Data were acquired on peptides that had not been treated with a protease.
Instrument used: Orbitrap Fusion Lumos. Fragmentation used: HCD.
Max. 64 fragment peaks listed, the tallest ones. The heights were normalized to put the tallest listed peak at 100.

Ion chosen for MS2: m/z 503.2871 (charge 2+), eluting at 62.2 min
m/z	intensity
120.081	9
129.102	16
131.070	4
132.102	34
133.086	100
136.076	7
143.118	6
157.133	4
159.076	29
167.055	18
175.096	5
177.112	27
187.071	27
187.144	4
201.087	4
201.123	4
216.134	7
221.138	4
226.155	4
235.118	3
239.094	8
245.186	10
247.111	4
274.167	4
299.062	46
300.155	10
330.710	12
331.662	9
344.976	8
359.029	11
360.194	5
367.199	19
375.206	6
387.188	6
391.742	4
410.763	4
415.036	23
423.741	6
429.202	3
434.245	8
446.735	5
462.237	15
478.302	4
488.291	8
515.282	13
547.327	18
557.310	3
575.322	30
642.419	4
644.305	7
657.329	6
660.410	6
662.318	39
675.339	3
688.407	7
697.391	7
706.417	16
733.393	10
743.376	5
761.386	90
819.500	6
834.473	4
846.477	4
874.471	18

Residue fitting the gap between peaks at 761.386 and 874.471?
The separation is 113.085, consistent with leucine or isoleucine (L/I) at residue mass 113.084.

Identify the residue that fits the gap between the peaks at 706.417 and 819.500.
It works out to 113.083, which fits leucine or isoleucine (L/I) (residue mass 113.084).

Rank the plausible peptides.
DALSKM[+15.9949]VII (confidence 99%)

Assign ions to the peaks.
132.102 = y1; 159.076 = a2; 187.071 = b2; 245.186 = y2; 300.155 = b3; 331.662 = b6++; 360.194 = internal M[+15.9949]VI; 375.206 = internal KM[+15.9949]V; 387.188 = b4; 462.237 = internal SKM[+15.9949]V; 488.291 = internal KM[+15.9949]VI; 515.282 = b5; 642.419 = y6-CH4SO; 644.305 = b6-H2O; 662.318 = b6; 688.407 = y6-H2O; 697.391 = b7-CH4SO; 706.417 = y6; 733.393 = a7; 743.376 = b7-H2O; 761.386 = b7; 819.500 = y7; 846.477 = a8; 874.471 = b8

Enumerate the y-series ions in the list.
y1, y2, y6 and y7.

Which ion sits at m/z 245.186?
The ion y2 accounts for m/z 245.186: the last 2 residues (II), charge 1+.

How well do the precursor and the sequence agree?
The calculated value is m/z 503.2861, and the resulting error is +2.0 ppm.

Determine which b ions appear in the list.
b2, b3, b4, b5, b6, b7 and b8.